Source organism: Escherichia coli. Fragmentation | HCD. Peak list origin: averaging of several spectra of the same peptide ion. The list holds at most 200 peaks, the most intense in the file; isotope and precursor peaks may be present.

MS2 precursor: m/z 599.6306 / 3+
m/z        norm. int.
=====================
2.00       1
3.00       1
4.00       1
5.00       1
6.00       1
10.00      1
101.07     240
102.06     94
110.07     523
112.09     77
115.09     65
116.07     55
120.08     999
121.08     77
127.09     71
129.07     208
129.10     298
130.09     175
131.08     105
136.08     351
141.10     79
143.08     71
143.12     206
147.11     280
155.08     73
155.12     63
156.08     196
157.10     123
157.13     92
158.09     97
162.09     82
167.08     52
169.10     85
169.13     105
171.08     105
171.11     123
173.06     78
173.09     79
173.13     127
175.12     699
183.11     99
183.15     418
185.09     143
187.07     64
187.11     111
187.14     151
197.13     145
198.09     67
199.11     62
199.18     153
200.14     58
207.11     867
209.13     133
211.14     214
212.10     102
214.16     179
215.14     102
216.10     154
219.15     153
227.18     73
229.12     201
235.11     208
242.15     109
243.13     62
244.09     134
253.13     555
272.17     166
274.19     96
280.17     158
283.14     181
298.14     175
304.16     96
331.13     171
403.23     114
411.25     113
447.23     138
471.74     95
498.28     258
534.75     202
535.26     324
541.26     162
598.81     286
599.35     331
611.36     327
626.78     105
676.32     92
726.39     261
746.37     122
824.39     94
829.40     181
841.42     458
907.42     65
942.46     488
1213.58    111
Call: GASPLSAGDVTN[Deamidated]DLSHVR [high]
Mods: deamidation on N12
Theoretical neutral mass: 1795.8701 Da
Explained intensity: 30%
Bonds covered: 11 of 17
Protein's organism: Escherichia coli
Fragment annotation: 101.07 is a2, 110.07 is immonium H, 112.09 is immonium R-NH3, 129.07 is b2, 158.09 is y1-NH3, 175.12 is y1, 198.09 is b3-H2O, 216.10 is b3, 244.09 is int AGD, 274.19 is y2, 331.13 is int SAGD, 411.25 is y3, 471.74 is y8^2, 498.28 is y4, 541.26 is int PLSAGD, 611.36 is y5, 726.39 is y6, 824.39 is y7-NH3, 841.42 is y7, 942.46 is y8, 1213.58 is y11